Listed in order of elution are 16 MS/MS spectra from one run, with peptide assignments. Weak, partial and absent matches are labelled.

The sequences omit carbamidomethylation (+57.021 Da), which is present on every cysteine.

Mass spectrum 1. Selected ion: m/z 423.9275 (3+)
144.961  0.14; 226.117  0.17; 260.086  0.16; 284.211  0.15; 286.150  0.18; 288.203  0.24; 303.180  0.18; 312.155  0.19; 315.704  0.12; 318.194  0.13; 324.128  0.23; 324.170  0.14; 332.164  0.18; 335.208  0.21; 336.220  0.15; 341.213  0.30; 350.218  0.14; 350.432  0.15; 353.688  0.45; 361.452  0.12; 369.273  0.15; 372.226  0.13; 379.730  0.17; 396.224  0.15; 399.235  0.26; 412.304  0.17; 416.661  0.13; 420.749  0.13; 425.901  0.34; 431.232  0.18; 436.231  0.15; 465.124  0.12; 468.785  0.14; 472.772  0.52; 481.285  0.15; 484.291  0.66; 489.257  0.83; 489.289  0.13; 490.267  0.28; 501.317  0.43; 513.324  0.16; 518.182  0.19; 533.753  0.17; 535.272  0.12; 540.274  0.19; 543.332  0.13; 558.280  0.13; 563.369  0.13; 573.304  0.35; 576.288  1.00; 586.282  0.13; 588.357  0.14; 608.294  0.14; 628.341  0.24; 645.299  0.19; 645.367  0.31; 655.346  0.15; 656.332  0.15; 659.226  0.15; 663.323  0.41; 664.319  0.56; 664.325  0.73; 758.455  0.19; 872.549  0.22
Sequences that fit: {"GKNVLINKDIR": "good, 90%"}
Annotation: 288.203 y(2), 379.730 y(6)++, 399.235 b(4), 628.341 y(5)-NH3, 645.367 y(5), 758.455 y(6)

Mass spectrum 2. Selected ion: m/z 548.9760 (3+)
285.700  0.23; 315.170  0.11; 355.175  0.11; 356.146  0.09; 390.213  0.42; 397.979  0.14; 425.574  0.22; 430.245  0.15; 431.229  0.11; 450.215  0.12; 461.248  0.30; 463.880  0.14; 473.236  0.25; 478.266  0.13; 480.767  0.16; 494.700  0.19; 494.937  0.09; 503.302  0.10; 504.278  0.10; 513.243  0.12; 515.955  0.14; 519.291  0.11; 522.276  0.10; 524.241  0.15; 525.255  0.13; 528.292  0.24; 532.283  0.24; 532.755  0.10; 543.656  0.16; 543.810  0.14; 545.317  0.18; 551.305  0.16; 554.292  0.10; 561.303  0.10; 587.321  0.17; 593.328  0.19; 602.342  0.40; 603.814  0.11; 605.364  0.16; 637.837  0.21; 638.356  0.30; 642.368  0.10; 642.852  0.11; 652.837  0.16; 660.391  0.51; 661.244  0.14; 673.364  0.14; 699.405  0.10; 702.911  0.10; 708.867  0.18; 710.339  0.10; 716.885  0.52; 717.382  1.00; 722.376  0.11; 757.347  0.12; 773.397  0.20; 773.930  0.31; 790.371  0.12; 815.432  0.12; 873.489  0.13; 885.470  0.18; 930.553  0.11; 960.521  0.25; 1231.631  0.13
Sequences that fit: {"VLSAADKSNVKAAWGK": "firm, 99%"}
Annotation: 390.213 y(3), 461.248 y(4), 480.767 y(9)++, 532.283 y(5), 593.328 y(11)-H2O++, 637.837 y(12)++, 660.391 y(6), 673.364 y(13)++, 716.885 y(14)++, 873.489 y(8), 960.521 y(9)

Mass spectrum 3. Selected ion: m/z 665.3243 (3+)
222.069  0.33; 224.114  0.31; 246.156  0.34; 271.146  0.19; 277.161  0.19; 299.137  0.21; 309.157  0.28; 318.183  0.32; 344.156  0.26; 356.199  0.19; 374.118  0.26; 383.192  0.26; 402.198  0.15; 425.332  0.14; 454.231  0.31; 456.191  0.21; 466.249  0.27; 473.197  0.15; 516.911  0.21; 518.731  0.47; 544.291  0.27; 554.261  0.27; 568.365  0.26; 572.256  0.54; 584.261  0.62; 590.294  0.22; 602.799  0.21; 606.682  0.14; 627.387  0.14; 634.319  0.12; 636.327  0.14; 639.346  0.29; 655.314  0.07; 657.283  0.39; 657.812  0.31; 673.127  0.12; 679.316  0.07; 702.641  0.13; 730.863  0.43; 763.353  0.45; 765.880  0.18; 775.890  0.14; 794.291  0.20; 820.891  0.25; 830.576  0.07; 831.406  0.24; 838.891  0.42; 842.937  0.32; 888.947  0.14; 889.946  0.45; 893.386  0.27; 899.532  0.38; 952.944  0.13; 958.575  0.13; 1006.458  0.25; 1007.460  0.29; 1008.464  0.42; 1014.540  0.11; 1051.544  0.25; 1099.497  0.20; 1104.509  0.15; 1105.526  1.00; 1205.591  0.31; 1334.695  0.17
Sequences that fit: {"AFVESGAQVVICDKDEAR": "good, 90%"}
Annotation: 246.156 y(2), 318.183 b(3), 344.156 SGAQ internal, 473.197 y(4)-NH3, 602.799 y(10)++, 730.863 y(13)++, 838.891 y(15)++, 893.386 y(7), 952.944 y(17)-H2O++, 1006.458 y(8), 1007.460 y(8) M+1, 1105.526 y(9)

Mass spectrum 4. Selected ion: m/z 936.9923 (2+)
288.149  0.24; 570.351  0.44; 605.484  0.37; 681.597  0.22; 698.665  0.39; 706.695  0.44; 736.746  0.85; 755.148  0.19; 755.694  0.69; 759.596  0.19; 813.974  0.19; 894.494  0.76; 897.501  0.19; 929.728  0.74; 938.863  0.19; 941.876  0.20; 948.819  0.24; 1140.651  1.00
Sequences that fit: {"MRYAPNTQVEILPQGR": "tentative, 60%"}
Annotation: 288.149 b(2), 894.494 y(8)-NH3, 1140.651 y(10)

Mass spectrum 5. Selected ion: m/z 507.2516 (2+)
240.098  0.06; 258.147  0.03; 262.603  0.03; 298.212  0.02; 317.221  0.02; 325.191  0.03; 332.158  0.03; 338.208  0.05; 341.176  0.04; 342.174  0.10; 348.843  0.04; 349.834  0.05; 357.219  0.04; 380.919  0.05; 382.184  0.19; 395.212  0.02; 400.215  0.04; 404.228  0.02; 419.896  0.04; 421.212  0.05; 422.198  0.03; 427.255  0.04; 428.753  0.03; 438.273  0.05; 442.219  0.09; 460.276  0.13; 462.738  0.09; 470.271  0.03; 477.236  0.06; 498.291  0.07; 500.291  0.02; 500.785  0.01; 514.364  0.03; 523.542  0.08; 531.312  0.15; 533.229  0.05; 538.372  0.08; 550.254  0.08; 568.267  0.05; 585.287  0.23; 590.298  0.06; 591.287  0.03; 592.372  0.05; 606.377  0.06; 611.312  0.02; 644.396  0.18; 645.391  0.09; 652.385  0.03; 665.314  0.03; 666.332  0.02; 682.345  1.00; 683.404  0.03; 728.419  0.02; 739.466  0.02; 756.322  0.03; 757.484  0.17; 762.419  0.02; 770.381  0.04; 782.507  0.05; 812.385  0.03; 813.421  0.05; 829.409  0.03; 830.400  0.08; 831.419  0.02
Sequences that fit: {"[Acetyl]-AAFPWHSR": "good, 90%"}
Annotation: 332.158 b(3), 382.184 y(3)-NH3, 442.219 y(7)-NH3++, 568.267 y(4)-NH3, 585.287 y(4), 665.314 y(5)-NH3, 682.345 y(5), 812.385 y(6)-NH3, 829.409 y(6)
Probable second peptide in the scan: EQILAALEK/2 at m/z 507.80, with 460.276 y(4), 531.312 y(5), 644.396 y(6), 757.484 y(7)

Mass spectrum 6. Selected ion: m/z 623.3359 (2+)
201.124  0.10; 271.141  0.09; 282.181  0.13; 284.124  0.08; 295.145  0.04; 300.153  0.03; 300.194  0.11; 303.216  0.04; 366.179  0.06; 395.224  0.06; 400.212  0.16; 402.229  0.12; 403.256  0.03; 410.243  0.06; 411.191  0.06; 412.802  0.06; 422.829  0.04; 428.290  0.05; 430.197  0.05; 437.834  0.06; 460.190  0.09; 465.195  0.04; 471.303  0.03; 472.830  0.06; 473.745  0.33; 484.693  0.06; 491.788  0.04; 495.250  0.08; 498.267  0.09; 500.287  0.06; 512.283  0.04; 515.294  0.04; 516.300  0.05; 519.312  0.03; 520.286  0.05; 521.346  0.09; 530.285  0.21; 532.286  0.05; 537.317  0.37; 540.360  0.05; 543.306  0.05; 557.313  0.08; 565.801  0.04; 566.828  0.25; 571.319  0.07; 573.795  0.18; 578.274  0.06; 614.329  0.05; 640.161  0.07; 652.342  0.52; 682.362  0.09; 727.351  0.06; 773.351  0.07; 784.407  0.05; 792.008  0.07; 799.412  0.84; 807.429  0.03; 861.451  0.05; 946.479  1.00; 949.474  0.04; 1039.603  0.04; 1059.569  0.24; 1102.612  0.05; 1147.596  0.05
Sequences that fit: {"VSIFFDYAKR": "firm, 99%"}
Annotation: 201.124 SI internal, 282.181 b(3)-H2O, 295.145 FF internal, 300.194 b(3), 303.216 y(2), 400.212 y(6)++, 473.745 y(7)++, 520.286 y(4)-NH3, 530.285 y(8)++, 537.317 y(4), 573.795 y(9)++, 614.329 parent-H2O++, 652.342 y(5), 799.412 y(6), 946.479 y(7), 1059.569 y(8)

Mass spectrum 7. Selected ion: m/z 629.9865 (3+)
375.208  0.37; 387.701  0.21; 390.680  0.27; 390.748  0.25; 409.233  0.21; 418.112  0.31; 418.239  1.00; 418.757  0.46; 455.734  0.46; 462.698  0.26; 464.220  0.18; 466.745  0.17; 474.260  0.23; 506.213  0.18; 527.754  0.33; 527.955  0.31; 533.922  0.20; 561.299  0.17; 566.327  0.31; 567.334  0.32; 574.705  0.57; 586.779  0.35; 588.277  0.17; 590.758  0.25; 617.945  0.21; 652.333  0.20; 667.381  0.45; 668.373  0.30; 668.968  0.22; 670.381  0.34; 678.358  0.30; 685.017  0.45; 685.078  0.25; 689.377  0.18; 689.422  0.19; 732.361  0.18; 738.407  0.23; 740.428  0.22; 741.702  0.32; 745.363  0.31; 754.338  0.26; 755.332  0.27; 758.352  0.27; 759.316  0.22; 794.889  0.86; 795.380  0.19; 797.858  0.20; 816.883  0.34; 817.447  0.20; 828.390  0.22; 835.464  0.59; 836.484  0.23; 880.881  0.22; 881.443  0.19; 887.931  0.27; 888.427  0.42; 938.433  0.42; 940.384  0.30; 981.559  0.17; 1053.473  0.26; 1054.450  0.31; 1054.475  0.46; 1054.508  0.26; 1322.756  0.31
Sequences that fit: {"LWGDRYFDPATGKFSK": "good, 90%"}
Annotation: 409.233 y(8)-H2O++, 418.239 y(8)++, 466.745 y(9)-H2O++, 566.327 y(5), 667.381 y(6), 738.407 y(7), 745.363 b(13)-H2O++, 794.889 y(14)++, 817.447 y(8)-H2O, 835.464 y(8), 887.931 y(15)++, 888.427 y(15)++ M+1, 1053.473 b(8)

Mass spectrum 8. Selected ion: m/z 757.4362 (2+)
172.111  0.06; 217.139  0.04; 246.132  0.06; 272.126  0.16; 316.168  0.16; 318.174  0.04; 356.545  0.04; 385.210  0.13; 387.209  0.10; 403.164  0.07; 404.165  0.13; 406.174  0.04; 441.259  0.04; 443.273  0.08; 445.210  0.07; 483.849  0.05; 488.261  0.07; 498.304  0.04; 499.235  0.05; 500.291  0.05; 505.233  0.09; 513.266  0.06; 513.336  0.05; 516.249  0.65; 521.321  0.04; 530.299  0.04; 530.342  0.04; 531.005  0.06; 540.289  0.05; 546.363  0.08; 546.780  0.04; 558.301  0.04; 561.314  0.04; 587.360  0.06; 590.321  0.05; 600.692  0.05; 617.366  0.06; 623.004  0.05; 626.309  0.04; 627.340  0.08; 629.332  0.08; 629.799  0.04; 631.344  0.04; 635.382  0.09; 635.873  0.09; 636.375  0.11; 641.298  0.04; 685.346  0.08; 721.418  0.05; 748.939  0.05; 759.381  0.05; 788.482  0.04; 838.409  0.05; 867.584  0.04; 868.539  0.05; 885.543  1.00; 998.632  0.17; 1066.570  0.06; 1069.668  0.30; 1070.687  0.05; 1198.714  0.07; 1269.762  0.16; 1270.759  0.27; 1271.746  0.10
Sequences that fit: {"MIAEAIPELKASIK": "firm, 99%"}
Annotation: 217.139 a(2), 272.126 AEA internal, 316.168 b(3), 385.210 IAEA internal, 443.273 y(8)++, 445.210 b(4), 516.249 b(5), 540.289 b(10)-NH3++, 546.363 y(5), 629.332 b(6), 635.382 y(12)++, 788.482 y(7), 885.543 y(8), 998.632 y(9), 1069.668 y(10), 1198.714 y(11), 1269.762 y(12)

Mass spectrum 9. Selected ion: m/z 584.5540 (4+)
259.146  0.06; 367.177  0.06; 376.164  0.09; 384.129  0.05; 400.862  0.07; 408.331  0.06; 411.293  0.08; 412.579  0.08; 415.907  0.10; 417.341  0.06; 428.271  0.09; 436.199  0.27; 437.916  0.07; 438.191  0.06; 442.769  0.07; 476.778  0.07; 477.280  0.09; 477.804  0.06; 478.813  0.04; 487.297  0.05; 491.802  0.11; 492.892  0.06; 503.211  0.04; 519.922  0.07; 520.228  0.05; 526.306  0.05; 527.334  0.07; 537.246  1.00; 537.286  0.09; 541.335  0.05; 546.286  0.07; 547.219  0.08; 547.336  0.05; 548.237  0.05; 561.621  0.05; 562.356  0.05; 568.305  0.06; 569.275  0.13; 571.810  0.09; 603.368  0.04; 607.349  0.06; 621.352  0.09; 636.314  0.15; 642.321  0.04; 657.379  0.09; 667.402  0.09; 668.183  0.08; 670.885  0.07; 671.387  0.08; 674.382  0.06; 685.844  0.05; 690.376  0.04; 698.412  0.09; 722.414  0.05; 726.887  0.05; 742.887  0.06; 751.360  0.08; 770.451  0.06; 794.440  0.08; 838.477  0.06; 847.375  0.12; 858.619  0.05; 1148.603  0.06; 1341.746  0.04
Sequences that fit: {"KLEDGKLVVVCVMNNVTCTR": "good, 90%"}
Annotation: 436.199 y(3), 491.802 b(9)++, 537.246 y(4), 541.335 b(10)++, 621.352 b(11)++, 636.314 y(5), 670.885 b(12)++, 671.387 b(12)++ M+1, 847.375 y(7)-NH3

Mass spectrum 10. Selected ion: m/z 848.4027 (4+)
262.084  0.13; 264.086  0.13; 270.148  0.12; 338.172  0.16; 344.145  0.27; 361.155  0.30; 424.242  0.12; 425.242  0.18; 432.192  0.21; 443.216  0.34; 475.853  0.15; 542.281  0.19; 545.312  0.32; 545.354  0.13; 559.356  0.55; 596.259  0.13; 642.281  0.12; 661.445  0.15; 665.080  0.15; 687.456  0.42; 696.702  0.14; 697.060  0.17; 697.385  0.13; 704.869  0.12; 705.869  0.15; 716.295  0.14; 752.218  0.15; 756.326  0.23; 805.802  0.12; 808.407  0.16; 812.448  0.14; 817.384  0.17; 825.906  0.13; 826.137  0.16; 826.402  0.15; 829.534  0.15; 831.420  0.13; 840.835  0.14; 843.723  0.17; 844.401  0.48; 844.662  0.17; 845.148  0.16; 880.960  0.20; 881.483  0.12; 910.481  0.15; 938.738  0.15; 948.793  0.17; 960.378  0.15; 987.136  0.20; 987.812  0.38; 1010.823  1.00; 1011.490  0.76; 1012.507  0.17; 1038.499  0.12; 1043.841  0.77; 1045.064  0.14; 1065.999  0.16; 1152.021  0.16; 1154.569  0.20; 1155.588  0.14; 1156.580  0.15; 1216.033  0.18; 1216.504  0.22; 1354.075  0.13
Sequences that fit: {"TCVADESHAGCDKSLHTLFGDELCKVATLR": "good, 90%"}
Annotation: 262.084 b(2), 361.155 b(3), 424.242 y(7)++, 432.192 b(4), 545.312 y(9)++, 559.356 y(5), 687.456 y(6), 696.702 y(18)+++, 704.869 y(12)++, 716.295 b(13)++, 948.793 y(25)+++, 987.136 y(26)+++, 1010.823 y(27)+++, 1043.841 y(28)+++, 1216.033 b(22)++

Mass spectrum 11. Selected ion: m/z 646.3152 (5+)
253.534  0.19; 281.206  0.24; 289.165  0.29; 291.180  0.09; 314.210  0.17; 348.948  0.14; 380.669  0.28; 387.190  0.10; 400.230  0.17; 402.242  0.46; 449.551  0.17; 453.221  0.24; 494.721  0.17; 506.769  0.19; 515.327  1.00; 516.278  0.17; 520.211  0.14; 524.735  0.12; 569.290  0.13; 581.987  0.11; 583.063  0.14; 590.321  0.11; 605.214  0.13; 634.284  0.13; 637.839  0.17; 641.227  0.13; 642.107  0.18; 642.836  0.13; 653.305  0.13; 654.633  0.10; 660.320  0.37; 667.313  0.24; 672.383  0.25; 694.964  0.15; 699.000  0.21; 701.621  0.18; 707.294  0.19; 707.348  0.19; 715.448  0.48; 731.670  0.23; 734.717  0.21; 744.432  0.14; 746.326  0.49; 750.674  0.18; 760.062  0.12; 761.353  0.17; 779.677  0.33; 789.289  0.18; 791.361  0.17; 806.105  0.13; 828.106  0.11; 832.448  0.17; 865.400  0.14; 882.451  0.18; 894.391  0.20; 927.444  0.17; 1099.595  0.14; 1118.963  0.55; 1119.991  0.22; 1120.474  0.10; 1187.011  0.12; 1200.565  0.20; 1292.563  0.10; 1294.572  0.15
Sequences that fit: {"VGTKCCAKPESERMPCTEDYLSLILNR": "tentative, 60%"}
Annotation: 289.165 y(2), 314.210 LSL internal, 402.242 y(3), 453.221 b(8)++, 515.327 y(4), 715.448 y(6), 746.326 b(19)+++, 1118.963 b(19)++, 1200.565 b(11)-H2O

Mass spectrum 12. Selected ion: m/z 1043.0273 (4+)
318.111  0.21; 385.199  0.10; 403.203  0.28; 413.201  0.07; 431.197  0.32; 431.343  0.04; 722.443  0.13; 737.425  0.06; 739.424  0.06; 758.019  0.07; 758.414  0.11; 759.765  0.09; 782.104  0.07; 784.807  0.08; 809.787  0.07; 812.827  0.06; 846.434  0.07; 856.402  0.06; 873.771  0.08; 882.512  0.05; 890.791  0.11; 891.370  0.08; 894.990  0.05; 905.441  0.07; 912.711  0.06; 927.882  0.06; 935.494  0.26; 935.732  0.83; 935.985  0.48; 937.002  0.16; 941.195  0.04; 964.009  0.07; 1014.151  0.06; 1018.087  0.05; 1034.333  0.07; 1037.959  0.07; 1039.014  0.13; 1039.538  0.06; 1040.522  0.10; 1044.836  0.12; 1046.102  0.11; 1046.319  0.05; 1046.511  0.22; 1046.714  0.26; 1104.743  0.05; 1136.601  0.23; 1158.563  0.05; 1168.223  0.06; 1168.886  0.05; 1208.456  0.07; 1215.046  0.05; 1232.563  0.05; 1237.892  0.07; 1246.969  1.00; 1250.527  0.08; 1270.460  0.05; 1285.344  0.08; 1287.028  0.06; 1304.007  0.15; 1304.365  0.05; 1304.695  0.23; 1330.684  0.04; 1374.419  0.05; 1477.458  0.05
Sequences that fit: {"EMGLPPETEAVLDKDMAAPPETEVIVPVRDMAPPPGIEK": "tentative, 60%"}
Annotation: 318.111 b(3), 403.203 a(4), 431.197 b(4), 737.425 y(7), 905.441 b(17)-H2O++, 1246.969 y(35)+++

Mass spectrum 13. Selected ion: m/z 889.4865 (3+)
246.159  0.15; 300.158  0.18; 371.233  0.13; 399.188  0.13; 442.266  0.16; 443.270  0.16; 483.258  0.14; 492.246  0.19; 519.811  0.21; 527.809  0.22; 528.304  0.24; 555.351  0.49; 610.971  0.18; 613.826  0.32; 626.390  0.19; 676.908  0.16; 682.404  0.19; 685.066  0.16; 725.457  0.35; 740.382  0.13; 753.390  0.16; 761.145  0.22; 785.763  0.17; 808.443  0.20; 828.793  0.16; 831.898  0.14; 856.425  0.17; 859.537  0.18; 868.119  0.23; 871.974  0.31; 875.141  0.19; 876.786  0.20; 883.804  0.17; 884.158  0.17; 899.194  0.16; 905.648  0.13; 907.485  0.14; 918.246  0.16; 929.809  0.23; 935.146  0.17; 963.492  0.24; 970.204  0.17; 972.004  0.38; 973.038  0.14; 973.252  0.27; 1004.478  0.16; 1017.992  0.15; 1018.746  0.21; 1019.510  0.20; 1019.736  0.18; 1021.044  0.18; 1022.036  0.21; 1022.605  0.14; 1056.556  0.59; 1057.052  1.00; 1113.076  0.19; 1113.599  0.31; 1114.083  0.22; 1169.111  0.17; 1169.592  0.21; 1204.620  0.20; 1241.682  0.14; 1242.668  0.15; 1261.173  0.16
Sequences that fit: {"AIEKLAVEALSSLDGDLAGRYYALK": "good, 90%"}
Annotation: 300.158 AVE internal, 442.266 b(4), 519.811 b(10)++, 527.809 y(9)++, 555.351 b(5), 613.826 y(11)++, 626.390 b(6), 725.457 b(7), 883.804 parent-NH3+++, 1021.044 y(19)++, 1056.556 y(20)++, 1057.052 y(20)++ M+1, 1113.076 y(21)++, 1241.682 y(23)++

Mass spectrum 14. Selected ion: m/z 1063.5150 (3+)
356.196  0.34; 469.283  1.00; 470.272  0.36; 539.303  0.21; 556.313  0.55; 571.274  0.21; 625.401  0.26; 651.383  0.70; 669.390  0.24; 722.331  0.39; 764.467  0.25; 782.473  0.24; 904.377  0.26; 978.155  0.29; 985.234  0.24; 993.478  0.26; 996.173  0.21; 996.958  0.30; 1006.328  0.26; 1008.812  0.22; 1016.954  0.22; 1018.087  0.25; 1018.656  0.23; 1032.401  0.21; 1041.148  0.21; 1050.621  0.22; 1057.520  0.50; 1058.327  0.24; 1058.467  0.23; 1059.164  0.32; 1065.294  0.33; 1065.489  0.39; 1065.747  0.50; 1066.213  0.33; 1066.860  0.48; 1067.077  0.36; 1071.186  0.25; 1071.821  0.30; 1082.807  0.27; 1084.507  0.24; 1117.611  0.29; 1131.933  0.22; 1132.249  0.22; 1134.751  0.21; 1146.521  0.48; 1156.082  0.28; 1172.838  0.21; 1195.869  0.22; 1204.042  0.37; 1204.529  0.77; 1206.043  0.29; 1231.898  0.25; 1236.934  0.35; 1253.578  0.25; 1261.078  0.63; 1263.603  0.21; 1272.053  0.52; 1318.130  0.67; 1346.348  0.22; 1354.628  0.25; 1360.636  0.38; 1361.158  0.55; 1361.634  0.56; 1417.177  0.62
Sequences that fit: {"AGGAVLSILDEMENVFVWEHLQSSEGQSR": "good, 90%"}
Annotation: 356.196 b(5), 469.283 b(6), 556.313 b(7), 651.383 b(8)-H2O, 669.390 b(8), 722.331 y(12)++, 764.467 b(9)-H2O, 782.473 b(9), 1057.520 parent-H2O+++, 1146.521 y(19)++, 1156.082 b(21)++, 1204.042 y(20)++, 1263.603 b(23)++, 1360.636 y(23)++, 1417.177 y(24)++

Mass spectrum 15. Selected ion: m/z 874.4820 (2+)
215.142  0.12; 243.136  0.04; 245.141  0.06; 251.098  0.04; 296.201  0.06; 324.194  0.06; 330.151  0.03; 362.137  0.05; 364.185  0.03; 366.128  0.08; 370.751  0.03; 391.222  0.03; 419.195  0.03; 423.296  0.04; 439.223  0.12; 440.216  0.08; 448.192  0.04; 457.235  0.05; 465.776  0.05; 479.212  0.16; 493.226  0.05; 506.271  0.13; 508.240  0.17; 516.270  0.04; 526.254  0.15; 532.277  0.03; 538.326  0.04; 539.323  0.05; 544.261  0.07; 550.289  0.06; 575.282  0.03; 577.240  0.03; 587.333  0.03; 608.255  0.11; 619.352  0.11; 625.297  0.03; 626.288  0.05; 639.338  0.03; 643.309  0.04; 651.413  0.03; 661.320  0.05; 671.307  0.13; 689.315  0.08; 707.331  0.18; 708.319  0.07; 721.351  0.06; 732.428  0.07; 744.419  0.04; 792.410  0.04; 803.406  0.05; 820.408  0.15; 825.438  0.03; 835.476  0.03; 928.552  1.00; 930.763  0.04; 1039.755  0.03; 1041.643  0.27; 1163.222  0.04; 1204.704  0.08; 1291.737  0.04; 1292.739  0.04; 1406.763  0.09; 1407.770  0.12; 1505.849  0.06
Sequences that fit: {"EIVDSYLPVILDMIK": "firm, 99%"}
Annotation: 215.142 a(2), 243.136 b(2), 324.194 b(3)-H2O, 366.128 DSY internal, 423.296 LPVI internal, 439.223 b(4)-H2O, 457.235 b(4), 479.212 DSYL internal, 506.271 y(4), 516.270 a(5), 526.254 b(5)-H2O, 538.326 PVILD internal, 544.261 b(5), 619.352 y(5), 689.315 b(6)-H2O, 707.331 b(6), 732.428 y(6), 744.419 y(13)-H2O++, 820.408 b(7), 928.552 y(8), 1041.643 y(9), 1204.704 y(10), 1291.737 y(11), 1292.739 y(11) M+1, 1406.763 y(12), 1407.770 y(12) M+1, 1505.849 y(13)

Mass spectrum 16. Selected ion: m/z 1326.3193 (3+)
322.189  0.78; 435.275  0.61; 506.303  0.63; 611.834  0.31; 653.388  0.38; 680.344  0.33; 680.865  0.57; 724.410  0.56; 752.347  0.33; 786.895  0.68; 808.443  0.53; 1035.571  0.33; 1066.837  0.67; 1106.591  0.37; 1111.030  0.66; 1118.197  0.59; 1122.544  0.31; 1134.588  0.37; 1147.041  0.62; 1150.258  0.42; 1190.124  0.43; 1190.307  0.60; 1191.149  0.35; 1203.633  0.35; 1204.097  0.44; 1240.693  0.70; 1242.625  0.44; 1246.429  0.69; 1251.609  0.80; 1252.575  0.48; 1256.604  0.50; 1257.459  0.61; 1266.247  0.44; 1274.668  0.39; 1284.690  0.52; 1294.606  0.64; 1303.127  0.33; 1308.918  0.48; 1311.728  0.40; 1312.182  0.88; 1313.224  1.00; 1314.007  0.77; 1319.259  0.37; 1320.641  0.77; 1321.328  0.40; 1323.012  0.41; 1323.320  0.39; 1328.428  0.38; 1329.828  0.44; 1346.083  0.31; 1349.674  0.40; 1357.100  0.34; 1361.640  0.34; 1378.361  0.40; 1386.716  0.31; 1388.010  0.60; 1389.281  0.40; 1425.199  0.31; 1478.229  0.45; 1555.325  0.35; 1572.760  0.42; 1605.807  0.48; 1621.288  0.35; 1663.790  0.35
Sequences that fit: {"VMEYINRLDNYDAPDIANIAISNELFEEAFAIFR": "tentative, 60%"}
Annotation: 322.189 y(2), 435.275 y(3), 506.303 y(4), 653.388 y(5), 724.410 y(6), 786.895 y(13)++, 1111.030 b(19)++, 1294.606 b(23)-H2O++, 1320.641 parent-NH3+++, 1572.760 y(13), 1605.807 y(28)-NH3++

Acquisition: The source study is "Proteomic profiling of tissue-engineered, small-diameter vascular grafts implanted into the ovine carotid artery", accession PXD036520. The sample under study is from Ovis aries. Proteomic profiling of biodegradable small-diameter tissue-engineered vascular grafts explanted from the sheep carotid artery after long-term implantation, to find molecular signatures of graft remodelling or failure. Grafts are compared with intact contralateral carotid arteries from the same animals. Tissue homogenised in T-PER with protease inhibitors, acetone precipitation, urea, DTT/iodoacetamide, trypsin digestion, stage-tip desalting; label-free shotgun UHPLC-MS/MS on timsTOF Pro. The protease used was trypsin. Mass spectrometer used: timsTOF Pro.